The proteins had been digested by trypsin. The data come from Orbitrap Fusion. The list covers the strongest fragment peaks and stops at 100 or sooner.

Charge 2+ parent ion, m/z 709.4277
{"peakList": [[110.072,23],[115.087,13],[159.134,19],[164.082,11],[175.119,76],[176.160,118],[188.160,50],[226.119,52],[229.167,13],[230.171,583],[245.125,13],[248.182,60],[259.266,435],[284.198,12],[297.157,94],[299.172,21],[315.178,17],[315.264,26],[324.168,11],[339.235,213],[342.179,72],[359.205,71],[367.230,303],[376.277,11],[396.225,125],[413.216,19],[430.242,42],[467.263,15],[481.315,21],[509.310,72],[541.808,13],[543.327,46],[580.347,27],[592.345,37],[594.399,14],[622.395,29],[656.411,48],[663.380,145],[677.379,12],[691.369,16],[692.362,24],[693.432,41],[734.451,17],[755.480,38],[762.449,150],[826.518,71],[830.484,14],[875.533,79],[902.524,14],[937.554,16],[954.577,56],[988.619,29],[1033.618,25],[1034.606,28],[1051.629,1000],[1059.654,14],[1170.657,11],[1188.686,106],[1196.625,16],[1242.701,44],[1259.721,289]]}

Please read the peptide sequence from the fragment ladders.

Precursor: m/z 709.4277; charge: 2+; neutral mass: 1416.841 Da.

y ions read from the C-terminal end; the starting point is water plus a proton (19.018):
y1 175.119: +156.101 = R
y3 359.205: +184.086 = a gap consistent with P + S
y4 430.242: +71.037 = A
y5 543.327: +113.085 = L/I
y6 656.411: +113.084 = L/I
y7 755.480: +99.069 = V
y8 826.518: +71.038 = A
y9 954.577: +128.059 = Q
y10 1051.629: +97.052 = P
Mass difference, last y ion to MH+: 366.22 = H with the terminal +229.16

b series, read from the N-terminus, beginning at a proton (1.007):
b1 367.230: +366.223 = H with the terminal +229.16
b3 592.345: +225.115 = a gap consistent with P + Q
b4 663.380: +71.035 = A
b5 762.449: +99.069 = V
b6 875.533: +113.084 = L/I
b7 988.619: +113.086 = L/I
b8 1059.654: +71.035 = A
From: last b ion; to: whole peptide (MH+ - H2O); difference: 340.18 = residues not identified by this step

That gives (tmt)-HPQAVLLA(184.086 Da)R; these steps do not settle the rest. Mass does not tell L from I, so L stands for either.

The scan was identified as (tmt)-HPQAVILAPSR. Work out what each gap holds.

PS weighs 184.085, for the gap of 184.086.
The whole peptide comes to 1416.840 Da, against 1416.841 measured.

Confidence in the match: secure
Fragment matches: [(110.072, "imm. H"), (175.119, "y1"), (226.119, "int PQ"), (230.171, "tag ion"), (245.125, "y2-NH3"), (284.198, "int AVI"), (297.157, "int PQA"), (299.172, "int QAV"), (339.235, "a1"), (342.179, "y3-NH3"), (359.205, "y3"), (367.230, "b1"), (396.225, "int PQAV"), (413.216, "y4-NH3"), (430.242, "y4"), (509.310, "int PQAVI"), (543.327, "y5"), (592.345, "b3"), (622.395, "int PQAVIL"), (656.411, "y6"), (663.380, "b4"), (734.451, "a5"), (755.480, "y7"), (762.449, "b5"), (826.518, "y8"), (875.533, "b6"), (937.554, "y9-NH3"), (954.577, "y9"), (988.619, "b7"), (1033.618, "y10-H2O"), (1034.606, "y10-NH3"), (1051.629, "y10"), (1059.654, "b8")]